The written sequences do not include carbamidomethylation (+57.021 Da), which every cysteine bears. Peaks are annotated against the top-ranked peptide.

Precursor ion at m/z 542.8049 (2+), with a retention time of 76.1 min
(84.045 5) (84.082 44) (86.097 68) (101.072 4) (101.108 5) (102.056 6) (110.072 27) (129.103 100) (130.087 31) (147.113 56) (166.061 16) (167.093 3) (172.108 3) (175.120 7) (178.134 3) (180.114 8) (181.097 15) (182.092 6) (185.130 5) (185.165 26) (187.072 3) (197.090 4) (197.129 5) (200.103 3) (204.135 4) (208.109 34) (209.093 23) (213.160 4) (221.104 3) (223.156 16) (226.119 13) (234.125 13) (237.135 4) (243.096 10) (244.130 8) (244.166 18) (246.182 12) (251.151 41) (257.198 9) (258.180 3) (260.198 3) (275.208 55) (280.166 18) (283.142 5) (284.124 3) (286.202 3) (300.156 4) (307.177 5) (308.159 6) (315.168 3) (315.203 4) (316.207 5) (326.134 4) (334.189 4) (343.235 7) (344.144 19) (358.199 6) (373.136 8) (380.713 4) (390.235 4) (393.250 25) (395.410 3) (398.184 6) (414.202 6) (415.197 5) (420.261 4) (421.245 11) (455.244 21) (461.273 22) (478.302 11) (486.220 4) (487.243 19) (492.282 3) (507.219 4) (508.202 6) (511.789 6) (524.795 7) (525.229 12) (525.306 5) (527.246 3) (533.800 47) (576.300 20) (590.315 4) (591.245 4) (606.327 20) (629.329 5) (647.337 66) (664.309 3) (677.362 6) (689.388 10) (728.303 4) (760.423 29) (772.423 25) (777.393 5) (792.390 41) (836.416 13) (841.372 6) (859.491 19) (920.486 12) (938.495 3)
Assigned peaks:
y1: 147.11
y2: 275.21
y3: 390.24
y4: 461.27
y5: 576.30
y6: 647.34
y7: 760.42
y7++: 380.71
y8: 859.49
b2: 226.12
b9: 938.50
y1-H2O: 129.10
y1-NH3: 130.09
y2-H2O: 257.20
y2-NH3: 258.18
y6-H2O: 629.33
y6-H2O++: 315.17
b2-H2O: 208.11
b2-NH3: 209.09
b3-H2O: 307.18
b3-NH3: 308.16
b4-H2O: 420.26
b4-NH3: 421.25
b5-NH3: 492.28
b6-H2O: 606.33
b7-H2O: 677.36
b8-H2O: 792.39
b9-H2O: 920.49
a1: 101.07
precursor-H2O++: 533.80
internal IA: 185.13
internal VI-CO: 185.17
internal AD: 187.07
internal PV: 197.13
internal VI: 213.16
internal DK: 244.13
internal IAD: 300.16
internal ADAD: 373.14
imm. Q-NH3: 84.05
imm. K-NH3: 84.08
imm. L/I: 86.10
imm. K: 101.11
Suggested sequence: QPVIADADKK
Confidence: 99%
Chemical formula: C47H81N13O16
Matched intensity: 62%
Backbone bonds with an ion: 8 of 9
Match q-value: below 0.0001
Observed mass: 1083.595 Da
Order not shown by the fragments: Q1-P2

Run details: This sample is of Danio rerio origin. TCA precipitation, PreOmics iST tryptic digestion, C18 nanoLC (180 min gradient), Q Exactive Plus DDA top10 positive mode, label-free spectral counts. Recorded for this sample: material: whole brain homogenate. Protease used: trypsin.